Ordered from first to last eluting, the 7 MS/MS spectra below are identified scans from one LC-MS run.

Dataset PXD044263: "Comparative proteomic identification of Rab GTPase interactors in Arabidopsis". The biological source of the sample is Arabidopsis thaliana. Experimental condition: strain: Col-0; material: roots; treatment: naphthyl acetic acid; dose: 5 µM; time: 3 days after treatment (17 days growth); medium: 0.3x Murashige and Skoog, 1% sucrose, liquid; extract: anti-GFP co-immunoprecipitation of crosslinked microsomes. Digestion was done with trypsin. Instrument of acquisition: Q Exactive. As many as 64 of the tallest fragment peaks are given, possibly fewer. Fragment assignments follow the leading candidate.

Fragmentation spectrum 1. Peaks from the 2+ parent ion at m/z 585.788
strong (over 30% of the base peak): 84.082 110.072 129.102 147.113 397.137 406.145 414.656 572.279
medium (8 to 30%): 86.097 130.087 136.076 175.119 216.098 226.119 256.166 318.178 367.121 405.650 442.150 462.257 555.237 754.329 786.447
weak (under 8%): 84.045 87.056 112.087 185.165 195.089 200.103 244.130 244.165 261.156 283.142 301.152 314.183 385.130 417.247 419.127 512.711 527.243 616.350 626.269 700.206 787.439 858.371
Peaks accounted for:
y1-18	129.102
K-17 immonium	84.082
H immonium	110.072
y1	147.113
y3	318.178
y1-17	130.087
b7	754.329
L/I immonium	86.097
y8	786.447
b5	555.237
b4	442.150
y9(2+)	462.257
b3-18	367.121
b6	626.269
y2	261.156
y4	417.247
y6	616.350
Q-17 immonium	84.045
y2-17	244.130
b3	385.130
y3-17	301.152
a5	527.243
N immonium	87.056
Potential peptides: {"C[Carbamidomethyl]SHGIAQVGNK": "99%"}
PTMs: carbamidomethylation on C1
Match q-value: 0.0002
Order not fixed by the main ion series: C1-S2

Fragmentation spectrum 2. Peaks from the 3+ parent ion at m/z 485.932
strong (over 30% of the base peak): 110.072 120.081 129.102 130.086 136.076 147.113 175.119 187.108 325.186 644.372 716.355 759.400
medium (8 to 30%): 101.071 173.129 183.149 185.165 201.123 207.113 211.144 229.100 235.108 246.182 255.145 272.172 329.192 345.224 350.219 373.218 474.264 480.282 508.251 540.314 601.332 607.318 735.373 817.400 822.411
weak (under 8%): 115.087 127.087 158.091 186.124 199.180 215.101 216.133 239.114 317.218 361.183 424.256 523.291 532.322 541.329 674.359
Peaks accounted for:
y1	175.119
y6	716.355
int PIN	325.186
y3	373.218
y5	601.332
y2	272.172
y2-17	255.145
y7	817.400
b5	540.314
int PINV	424.256
b2	216.133
y1-17	158.091
b5-17	523.291
Potential peptides: {"SKPINVTDDITPR": "99%"}
PTMs: none
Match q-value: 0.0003
Order not fixed by the main ion series: S1-K2, P3-N5, D9-I10

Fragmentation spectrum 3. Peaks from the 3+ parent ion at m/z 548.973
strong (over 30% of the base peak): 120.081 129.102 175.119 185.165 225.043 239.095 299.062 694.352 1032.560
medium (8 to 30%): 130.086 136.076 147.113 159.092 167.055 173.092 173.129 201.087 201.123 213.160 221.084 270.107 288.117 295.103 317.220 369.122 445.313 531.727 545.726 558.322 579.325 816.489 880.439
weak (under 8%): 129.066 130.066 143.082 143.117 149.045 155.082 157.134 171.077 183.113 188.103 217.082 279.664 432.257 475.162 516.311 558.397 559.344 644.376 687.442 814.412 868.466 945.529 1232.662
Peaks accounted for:
a2	185.165
y1-18	129.102
y9	1032.560
y1	147.113
b2	213.160
y1-17	130.086
int AES	288.117
int AES-18	270.107
y4	445.313
y3	317.220
y7	816.489
y8	945.529
y11	1232.662
y6	687.442
y5	558.397
Potential peptides: {"VIAESLSEEEIKGLK": "99%"}
PTMs: none
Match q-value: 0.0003
Order not fixed by the main ion series: V1-I2, A3-E4, S5-L6, G13-L14

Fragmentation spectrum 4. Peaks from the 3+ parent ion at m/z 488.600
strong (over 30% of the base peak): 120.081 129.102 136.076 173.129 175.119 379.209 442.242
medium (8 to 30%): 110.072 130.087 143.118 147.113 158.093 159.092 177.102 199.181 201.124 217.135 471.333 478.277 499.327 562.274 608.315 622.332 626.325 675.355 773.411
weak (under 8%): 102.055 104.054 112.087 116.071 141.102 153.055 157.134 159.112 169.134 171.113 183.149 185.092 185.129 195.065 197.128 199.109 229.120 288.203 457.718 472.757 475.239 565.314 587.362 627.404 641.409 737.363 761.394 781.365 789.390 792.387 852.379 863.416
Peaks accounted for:
F immonium	120.081
y1	175.119
y3	379.209
y4	478.277
b5	499.327
y6	622.332
y1-17	158.093
a5	471.333
R-17 immonium	112.087
y5	565.314
y7	737.363
y8	852.379
Potential peptides: {"KISGILDDGSVGFR": "99%"}
PTMs: none
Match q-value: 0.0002
Order not fixed by the main ion series: K1-I5, G12-F13
Another precursor seems to contribute: RLGDPSYLSWNR, charge 3, m/z 488.59; its peaks: b4 442.242, y3 475.239, y4 562.274, b6 626.325, y5 675.355, b7 789.390

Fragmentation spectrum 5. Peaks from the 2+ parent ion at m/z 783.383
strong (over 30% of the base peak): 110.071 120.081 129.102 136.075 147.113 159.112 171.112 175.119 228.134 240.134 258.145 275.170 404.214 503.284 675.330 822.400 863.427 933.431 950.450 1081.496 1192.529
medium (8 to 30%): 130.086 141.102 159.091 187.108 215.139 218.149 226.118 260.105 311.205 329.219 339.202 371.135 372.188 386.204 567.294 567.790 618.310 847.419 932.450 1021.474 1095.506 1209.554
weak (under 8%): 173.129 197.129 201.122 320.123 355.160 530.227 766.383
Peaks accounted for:
y8	822.400
y1-18	129.102
b3	258.145
b3-18	240.134
y7	675.330
y10	1081.496
y3	275.170
b2	171.112
y9-17	933.431
y5	503.284
y1	147.113
int SV-28	159.112
F immonium	120.081
y4	404.214
y11-17	1192.529
int VQ	228.134
y9	950.450
y4-18	386.204
y1-17	130.086
int QM	260.105
y2	218.149
int SV	187.108
y11	1209.554
b4-18	339.202
int GSVQ	372.188
y6	618.310
y9-18	932.450
y2-17	201.122
int FGD	320.123
Potential peptides: {"LGSVQMQFGDVEGAK": "99%"}
PTMs: none
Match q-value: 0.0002
Order not fixed by the main ion series: L1-G2

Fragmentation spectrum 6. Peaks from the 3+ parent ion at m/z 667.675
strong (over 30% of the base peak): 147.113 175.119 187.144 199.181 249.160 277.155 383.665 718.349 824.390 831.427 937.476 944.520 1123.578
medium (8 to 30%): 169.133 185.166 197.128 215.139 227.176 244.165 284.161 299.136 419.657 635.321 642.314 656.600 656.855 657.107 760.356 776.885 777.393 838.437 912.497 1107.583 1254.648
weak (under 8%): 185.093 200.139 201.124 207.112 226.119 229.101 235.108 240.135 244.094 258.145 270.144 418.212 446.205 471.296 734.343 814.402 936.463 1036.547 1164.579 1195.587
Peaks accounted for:
a2	249.160
b2	277.155
y7	831.427
y8	944.520
y6	718.349
y1	147.113
y9	1107.583
y13(2+) 13C	777.393
y13(2+)	776.885
int PSN	299.136
y10	1254.648
int PSNF	446.205
int ATP	270.144
y7-17	814.402
Potential peptides: {"LYATPSNFYLIGRDENK": "98%"}
PTMs: none
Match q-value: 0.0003
Order not fixed by the main ion series: L1-Y2, A3-T4, P5-N7, G12-N16

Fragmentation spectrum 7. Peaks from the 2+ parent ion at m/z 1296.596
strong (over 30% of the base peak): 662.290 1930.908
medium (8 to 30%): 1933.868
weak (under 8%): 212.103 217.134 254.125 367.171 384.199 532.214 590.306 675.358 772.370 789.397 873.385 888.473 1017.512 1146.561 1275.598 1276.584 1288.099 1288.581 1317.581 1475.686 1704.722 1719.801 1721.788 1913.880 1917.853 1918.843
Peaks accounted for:
b5	662.290
y17	1930.908
y6	675.358
b7	873.385
y15	1719.801
b3	384.199
y8	888.473
y11	1275.598
precursor-17(2+)	1288.099
b16 13C	1918.843
y10	1146.561
b14	1704.722
y9	1017.512
b16	1917.853
y7	789.397
y13	1475.686
int PN	212.103
y17-17	1913.880
y7-17	772.370
b11	1317.581
b3-17	367.171
Potential peptides: {"[Acetyl]-ANRYDPNPFAEEEEVNPFANAR": "90%"}
PTMs: acetylation on the N-terminus
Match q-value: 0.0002
Order not fixed by the main ion series: A1-R3, Y4-D5, P6-N7, P8-F9, A10-E11, P17-R22